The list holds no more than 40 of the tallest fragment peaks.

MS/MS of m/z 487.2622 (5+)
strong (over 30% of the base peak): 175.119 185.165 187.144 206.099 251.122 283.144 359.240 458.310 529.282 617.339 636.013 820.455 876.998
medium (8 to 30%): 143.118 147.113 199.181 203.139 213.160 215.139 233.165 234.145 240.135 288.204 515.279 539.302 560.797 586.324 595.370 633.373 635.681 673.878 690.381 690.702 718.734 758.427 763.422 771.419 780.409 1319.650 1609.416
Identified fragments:
175.119,y1
251.122,a2
288.204,y2
359.240,y3
458.310,y4
595.370,y5
718.734,y19+++
820.455,y14++
876.998,y15++
Sequence: MFSGEKINFTENRAVLHVALR (0.90)
Calculated mass: 2431.2794 Da
Matched intensity: 33%
Bonds covered: 8 of 20
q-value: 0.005
Species: Equus caballus
Precursor neutral mass: 2431.275 Da
Order taken from the database: M1-F2, S3-K6, N8-L16

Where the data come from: Sample organism: Equus caballus. The peptides result from digestion with trypsin. Fragmented by HCD.